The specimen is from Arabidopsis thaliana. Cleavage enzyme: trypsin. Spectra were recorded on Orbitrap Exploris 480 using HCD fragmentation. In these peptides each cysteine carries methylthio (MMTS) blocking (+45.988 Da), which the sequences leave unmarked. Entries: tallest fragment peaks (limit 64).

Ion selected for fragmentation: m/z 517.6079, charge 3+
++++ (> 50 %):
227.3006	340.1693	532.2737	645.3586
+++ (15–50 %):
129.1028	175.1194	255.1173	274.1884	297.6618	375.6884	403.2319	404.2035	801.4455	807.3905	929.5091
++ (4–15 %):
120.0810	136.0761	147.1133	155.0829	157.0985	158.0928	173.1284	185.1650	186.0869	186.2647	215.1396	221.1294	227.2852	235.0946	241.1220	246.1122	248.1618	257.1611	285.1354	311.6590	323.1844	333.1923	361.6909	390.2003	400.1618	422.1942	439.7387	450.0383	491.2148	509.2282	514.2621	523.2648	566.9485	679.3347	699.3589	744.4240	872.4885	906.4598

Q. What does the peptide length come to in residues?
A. 14 residues long.

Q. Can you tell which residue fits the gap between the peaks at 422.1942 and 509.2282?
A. The gap equals 87.0340 and corresponds to serine (S), which has a residue mass of 87.0320.

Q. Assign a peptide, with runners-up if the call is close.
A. HFHSLGAGVIEEVR
ID confidence: 0.99
Other contenders: n/a

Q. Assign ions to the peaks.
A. y5+ (645.3586) | y4+ (532.2737) | b6++ (340.1693) | y2+ (274.1884) | b8+ (807.3905) | b8++ (404.2035) | y7+ (801.4455) | y9+ (929.5091) | y1+ (175.1194) | y3+ (403.2319) | internal-GV-CO (129.1028) | b4++ (255.1173) | b7++ (375.6884) | y2-NH3+ (257.1611) | b9+ (906.4598) | y8+ (872.4885) | b4+ (509.2282) | b3+ (422.1942) | b4-H2O++ (246.1122) | b2+ (285.1354) | imm F (120.0810) | y6+ (744.4240) | y5++ (323.1844) | b6+ (679.3347) | y1-NH3+ (158.0928) | internal-GAG (186.0869) | internal-GV (157.0985) | b5++ (311.6590) | y4-H2O+ (514.2621) | b4-H2O+ (491.2148)

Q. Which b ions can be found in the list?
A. b2, b3, b4, b5, b6, b7, b8 and b9.

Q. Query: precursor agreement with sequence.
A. By calculation the m/z is 517.6073, which means an error of +1.1 ppm.

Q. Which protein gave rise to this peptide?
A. Oligouridylate-binding protein 1B (UBP1B, Q9LQI9), residues 279 to 292; it is shared, with other genes numbering 2.